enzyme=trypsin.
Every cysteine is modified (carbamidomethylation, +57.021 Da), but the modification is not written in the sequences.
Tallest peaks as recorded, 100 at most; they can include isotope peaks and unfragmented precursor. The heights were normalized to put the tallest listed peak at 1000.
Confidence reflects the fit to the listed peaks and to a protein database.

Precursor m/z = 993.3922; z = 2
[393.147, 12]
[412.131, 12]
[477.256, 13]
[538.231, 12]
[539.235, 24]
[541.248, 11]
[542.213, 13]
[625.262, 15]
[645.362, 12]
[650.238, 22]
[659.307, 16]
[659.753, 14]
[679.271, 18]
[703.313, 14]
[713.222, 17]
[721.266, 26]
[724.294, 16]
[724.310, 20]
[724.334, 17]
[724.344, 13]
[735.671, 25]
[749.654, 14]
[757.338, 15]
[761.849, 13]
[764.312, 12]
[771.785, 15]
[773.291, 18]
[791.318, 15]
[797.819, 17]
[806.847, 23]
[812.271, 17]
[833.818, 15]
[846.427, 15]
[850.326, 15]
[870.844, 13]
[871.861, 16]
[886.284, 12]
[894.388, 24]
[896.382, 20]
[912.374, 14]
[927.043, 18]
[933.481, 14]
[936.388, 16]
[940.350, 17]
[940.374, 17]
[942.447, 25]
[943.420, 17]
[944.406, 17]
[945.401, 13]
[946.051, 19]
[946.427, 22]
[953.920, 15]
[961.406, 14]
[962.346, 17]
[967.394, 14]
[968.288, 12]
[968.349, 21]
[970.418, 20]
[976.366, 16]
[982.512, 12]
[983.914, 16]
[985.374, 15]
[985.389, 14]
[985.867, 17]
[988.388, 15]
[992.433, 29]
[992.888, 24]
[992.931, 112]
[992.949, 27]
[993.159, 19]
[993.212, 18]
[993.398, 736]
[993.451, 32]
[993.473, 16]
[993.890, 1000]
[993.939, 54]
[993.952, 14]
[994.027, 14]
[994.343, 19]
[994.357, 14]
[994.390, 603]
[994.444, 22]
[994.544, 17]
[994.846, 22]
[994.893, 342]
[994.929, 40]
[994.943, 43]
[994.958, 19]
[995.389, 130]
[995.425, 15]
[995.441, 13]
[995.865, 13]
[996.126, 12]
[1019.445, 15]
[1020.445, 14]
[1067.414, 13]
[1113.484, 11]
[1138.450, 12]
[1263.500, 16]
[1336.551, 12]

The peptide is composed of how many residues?
Number of residues: 16.

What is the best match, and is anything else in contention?
FEDEEAQAVY[Phospho]WHSSAH, firm

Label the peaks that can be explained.
m/z 538.231: y5
m/z 650.238: b5
m/z 721.266: b6
m/z 724.294: y12-H2O++
m/z 724.310: y6
m/z 797.819: y13++
m/z 944.406: prec-H3PO4++
m/z 993.398: prec++
m/z 1019.445: b9
m/z 1020.445: b9 iso1
m/z 1336.551: y11